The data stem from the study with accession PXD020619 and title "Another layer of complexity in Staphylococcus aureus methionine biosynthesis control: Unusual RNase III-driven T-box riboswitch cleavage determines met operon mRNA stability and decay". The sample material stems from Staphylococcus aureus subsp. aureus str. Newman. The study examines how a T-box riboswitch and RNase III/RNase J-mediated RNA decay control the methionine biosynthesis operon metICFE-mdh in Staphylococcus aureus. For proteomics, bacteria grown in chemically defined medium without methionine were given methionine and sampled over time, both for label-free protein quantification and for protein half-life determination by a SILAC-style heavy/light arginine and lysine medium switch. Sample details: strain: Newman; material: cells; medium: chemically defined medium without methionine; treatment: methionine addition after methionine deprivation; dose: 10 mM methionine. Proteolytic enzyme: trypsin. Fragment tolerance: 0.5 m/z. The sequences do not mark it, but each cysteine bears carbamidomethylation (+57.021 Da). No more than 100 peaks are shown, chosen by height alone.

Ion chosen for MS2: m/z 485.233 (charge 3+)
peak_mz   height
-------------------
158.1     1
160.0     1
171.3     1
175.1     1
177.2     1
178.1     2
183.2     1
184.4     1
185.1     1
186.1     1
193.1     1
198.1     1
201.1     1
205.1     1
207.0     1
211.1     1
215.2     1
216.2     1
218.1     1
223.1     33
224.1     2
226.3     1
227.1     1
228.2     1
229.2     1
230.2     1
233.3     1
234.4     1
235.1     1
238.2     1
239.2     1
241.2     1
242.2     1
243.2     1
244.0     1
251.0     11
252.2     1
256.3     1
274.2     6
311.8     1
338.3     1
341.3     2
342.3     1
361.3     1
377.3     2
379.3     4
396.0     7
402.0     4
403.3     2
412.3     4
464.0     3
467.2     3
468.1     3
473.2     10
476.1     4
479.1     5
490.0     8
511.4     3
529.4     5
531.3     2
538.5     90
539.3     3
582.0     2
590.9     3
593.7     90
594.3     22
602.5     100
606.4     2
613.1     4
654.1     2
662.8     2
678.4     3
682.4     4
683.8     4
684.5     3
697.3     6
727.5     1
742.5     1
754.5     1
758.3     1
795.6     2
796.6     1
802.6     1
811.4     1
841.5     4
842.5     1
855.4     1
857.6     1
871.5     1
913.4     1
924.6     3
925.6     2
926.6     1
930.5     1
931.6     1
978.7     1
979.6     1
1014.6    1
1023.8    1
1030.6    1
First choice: SYQPHYFQEVR (0.99)
Modifications: none
Molecular formula: C67H92N18O19
Intensity explained: 73%
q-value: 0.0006
Protein match: Cytidine deaminase (NWMN_1471, A0A0H3K8E4)
Species: Staphylococcus aureus
Measured neutral mass: 1452.677 Da
Residues whose order the peaks leave open: V10-R11
Fragment matches:
m/z 223.1: a2
m/z 251.0: b2
m/z 274.2: y2
m/z 379.3: b3
m/z 403.3: y3
m/z 476.1: b4
m/z 490.0: y7^2
m/z 531.3: y4
m/z 538.5: y8^2
m/z 590.9: b9^2
m/z 593.7: y9-H2O^2 or y9-NH3^2
m/z 602.5: y9^2
m/z 613.1: b5
m/z 678.4: y5
m/z 683.8: y10^2
m/z 841.5: y6
m/z 842.5: y6 iso1